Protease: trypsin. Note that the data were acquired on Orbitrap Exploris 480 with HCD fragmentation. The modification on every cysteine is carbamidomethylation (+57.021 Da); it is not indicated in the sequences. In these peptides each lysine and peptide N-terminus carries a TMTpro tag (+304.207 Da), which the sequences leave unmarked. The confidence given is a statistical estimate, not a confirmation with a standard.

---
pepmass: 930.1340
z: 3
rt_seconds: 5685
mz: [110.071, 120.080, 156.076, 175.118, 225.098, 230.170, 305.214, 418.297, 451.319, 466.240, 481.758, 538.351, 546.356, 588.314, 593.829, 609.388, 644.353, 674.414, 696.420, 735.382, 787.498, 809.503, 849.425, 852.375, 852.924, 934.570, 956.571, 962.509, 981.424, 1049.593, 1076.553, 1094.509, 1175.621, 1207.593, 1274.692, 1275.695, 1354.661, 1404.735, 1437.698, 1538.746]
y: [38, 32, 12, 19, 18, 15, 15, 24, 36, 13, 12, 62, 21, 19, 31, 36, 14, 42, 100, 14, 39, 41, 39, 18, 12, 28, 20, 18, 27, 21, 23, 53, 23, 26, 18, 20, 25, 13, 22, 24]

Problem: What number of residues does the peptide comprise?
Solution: Length: 19 residues.

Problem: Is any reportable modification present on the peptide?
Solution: Yes, it is modified: deamidation on N6 and oxidation on M9.

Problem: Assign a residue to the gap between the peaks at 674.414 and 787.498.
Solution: The observed gap, 113.084, agrees with the residue mass of leucine or isoleucine (L/I), 113.084.

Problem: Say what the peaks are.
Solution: y1 +R 175.118 | y3 +YQ 466.240 | y6 +QEE 852.375 | y7 +E 981.424 | y8 +L 1094.509 | y9 +I 1207.593 | y10 +F 1354.661 | b1 +L 418.297 | b2 +Q 546.356 | b3 +Q 674.414 | b4 +L 787.498 | b5 +F 934.570 | b6 +N(+0.98) 1049.593 | b7++ +H 593.829 | b8++ +T 644.353 | y11-CH4SO 1437.698 | y12-CH4SO 1538.746 | Imm-H 110.071 | Imm-F 120.080 | tag ion 305.214

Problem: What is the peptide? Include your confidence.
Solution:
1) LQQLFN(+0.98)HTM(+15.99)FILEQEEYQR: near certain, 99%

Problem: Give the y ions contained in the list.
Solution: y1, y3, y6, y7, y8, y9 and y10.

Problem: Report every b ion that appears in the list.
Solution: b1, b2, b3, b4, b5, b6, b7 and b8.